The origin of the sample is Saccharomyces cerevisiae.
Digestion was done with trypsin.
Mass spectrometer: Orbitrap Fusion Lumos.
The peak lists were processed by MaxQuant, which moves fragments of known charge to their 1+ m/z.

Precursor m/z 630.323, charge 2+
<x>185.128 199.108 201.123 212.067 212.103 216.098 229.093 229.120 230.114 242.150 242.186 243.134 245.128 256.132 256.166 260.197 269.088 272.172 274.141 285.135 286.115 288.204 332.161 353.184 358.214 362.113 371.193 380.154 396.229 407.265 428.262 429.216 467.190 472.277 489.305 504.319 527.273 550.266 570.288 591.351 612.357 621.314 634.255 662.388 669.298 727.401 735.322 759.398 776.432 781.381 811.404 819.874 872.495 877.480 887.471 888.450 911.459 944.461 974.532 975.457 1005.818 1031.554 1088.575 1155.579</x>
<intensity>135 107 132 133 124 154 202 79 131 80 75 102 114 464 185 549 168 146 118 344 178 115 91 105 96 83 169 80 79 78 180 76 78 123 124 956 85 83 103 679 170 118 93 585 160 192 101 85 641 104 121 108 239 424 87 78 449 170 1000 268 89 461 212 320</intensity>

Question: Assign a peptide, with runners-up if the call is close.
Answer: NGGGPTNASPFIK (confident, 99%)

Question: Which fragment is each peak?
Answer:
PT internal	199.108
b(3)-NH3+	212.067
GGP internal	212.103
TN internal	216.098
b(3)+	229.093
y(2)-H2O+	242.186
PF internal	245.128
y(2)+	260.197
b(4)-NH3+	269.088
b(4)+	286.115
SPF internal	332.161
PFI internal	358.214
y(3)+	407.265
b(6)-NH3+	467.190
y(4)+	504.319
y(5)+	591.351
p-H2O++	621.314
y(6)+	662.388
b(8)+	669.298
y(7)-NH3+	759.398
y(7)+	776.432
y(8)+	877.480
y(9)+	974.532
y(10)+	1031.554
y(11)+	1088.575

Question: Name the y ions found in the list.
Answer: y2, y3, y4, y5, y6, y7, y8, y9, y10 and y11.

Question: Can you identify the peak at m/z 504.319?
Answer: That peak, m/z 504.319, is y(4)+: the last 4 residues (PFIK), charge 1+.